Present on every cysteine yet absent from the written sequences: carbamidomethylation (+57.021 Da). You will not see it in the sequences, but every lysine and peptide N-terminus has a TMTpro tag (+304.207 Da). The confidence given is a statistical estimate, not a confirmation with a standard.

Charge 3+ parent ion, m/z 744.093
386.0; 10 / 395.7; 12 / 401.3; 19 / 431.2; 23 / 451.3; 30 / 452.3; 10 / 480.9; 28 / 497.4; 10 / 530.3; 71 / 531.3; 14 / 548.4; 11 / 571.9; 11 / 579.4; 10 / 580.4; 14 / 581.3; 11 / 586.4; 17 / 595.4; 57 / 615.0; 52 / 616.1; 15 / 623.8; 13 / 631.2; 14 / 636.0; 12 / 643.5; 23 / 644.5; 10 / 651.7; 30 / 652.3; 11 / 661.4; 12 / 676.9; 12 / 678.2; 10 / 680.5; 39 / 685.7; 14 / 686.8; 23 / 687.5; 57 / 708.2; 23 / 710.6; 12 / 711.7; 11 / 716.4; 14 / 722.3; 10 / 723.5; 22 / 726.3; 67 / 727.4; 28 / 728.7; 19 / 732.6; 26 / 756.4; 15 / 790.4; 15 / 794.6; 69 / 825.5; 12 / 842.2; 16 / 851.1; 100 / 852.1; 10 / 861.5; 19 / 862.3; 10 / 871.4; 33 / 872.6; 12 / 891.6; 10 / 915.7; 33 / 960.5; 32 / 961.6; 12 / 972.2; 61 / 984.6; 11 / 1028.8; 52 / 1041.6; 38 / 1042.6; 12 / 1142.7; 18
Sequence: AADVEAVQTGLDLLEILR [almost certain]
Modified residues: only the fixed ones; Theoretical neutral mass: 2229.2541 Da; Cleavages seen: 14 of 17; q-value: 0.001; Neutral mass: 2229.257 Da; Order not fixed by the main ion series: A1-V4
Fragment ions:
- 401.3: y3
- 530.3: y4
- 531.3: y4 13C
- 571.9: y10(2+)
- 595.4: b9(2+)
- 615.0: b10-H2O(2+)
- 623.8: b10(2+)
- 636.0: y11(2+)
- 643.5: y5
- 644.5: y5 13C
- 661.4: b4
- 680.5: b11(2+)
- 685.7: y12(2+)
- 756.4: y6
- 790.4: b5
- 794.6: b13(2+)
- 851.1: b14(2+)
- 861.5: b6
- 862.3: b6 13C
- 871.4: y7
- 872.6: y7 13C
- 915.7: b15(2+)
- 960.5: b7
- 961.6: b7 13C
- 972.2: b16(2+)
- 984.6: y8
- 1028.8: b17(2+)
- 1041.6: y9
- 1042.6: y9 13C
- 1142.7: y10

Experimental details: Sample: Homo sapiens. Recorded for this sample: material: retina (macular punch inferior to fovea); mixed in multiplex: post-mortem interval 12 h and 18 h, 7 donors; fraction: high pH fraction 27% acetonitrile. Protein cleavage by trypsin. Peptides were fragmented with CID and the spectra were recorded on Orbitrap Eclipse. Fragment tolerance: 0.5 m/z.